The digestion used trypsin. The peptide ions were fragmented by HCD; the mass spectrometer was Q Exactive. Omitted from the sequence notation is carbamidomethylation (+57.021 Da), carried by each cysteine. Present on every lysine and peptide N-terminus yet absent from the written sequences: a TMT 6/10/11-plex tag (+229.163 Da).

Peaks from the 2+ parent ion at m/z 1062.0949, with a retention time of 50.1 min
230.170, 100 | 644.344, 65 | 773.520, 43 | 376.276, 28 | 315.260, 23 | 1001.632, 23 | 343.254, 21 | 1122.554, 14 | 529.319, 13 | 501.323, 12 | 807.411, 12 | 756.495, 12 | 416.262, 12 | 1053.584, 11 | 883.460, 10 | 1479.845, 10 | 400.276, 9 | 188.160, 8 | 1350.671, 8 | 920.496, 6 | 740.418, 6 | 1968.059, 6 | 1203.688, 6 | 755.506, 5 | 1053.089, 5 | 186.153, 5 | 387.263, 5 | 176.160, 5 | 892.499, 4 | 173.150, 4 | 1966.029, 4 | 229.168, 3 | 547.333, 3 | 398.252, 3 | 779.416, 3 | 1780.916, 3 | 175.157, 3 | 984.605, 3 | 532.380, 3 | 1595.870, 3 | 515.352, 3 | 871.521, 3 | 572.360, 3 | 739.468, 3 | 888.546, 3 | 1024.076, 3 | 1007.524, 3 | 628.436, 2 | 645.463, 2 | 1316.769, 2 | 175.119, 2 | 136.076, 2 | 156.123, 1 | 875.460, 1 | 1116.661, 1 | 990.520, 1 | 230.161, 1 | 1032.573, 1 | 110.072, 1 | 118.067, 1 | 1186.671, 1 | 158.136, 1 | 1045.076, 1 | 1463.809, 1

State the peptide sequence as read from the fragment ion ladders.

Precursor: m/z 1062.0949; charge: 2+; neutral mass: 2122.175 Da.

From a start of water plus a proton (19.018), the y ions read from the C-terminal end:
y1 376.276: +357.258 = K(+229.16)
y2 532.380: +156.104 = R
y3 645.463: +113.083 = L/I
y4 773.520: +128.057 = Q
y5 888.546: +115.026 = D
y6 1001.632: +113.086 = L/I
y7 1116.661: +115.029 = D
y8 1203.688: +87.027 = S
y9 1316.769: +113.081 = L/I
y10 1479.845: +163.076 = Y
Delta mass, final y ion to intact peptide (MH+): 643.34 = a stretch that the mass alone does not identify

b ions: N-terminus first, starting mass one proton (1.007):
b1 343.254: +342.247 = L/I with the terminal +229.16
b2 400.276: +57.022 = G
b3 529.319: +129.043 = E
b4 644.344: +115.025 = D
b5 807.411: +163.067 = Y
b6 920.496: +113.085 = L/I
b7 1007.524: +87.028 = S
b8 1122.554: +115.030 = D
b10 1350.671: +228.117 = perhaps D + L/I, or E + V (order unknown)

So the match is IGEDYISDLDQLRK, and its mass works out to 2122.168 Da. Caveat: nothing in these steps tells L from I.

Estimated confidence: very high
Matched peaks: 230.170 = intact tag, 644.344 = b4, 773.520 = y4, 376.276 = y1, 315.260 = a1, 1001.632 = y6, 343.254 = b1, 1122.554 = b8, 529.319 = b3, 501.323 = a3, 807.411 = b5, 756.495 = y4-NH3, 1053.584 = prec-NH3(2+), 1479.845 = y10, 400.276 = b2, 1350.671 = b10, 920.496 = b6, 740.418 = y10(2+), 1203.688 = y8, 755.506 = y4-H2O, 1053.089 = prec-H2O(2+), 892.499 = a6, 398.252 = int(QLR), 779.416 = a5, 1780.916 = y13, 984.605 = y6-NH3, 532.380 = y2, 515.352 = y2-NH3, 871.521 = y5-NH3, 888.546 = y5, 1007.524 = b7, 628.436 = y3-NH3, 645.463 = y3, 1316.769 = y9, 136.076 = immonium Y, 1116.661 = y7, 1186.671 = y8-NH3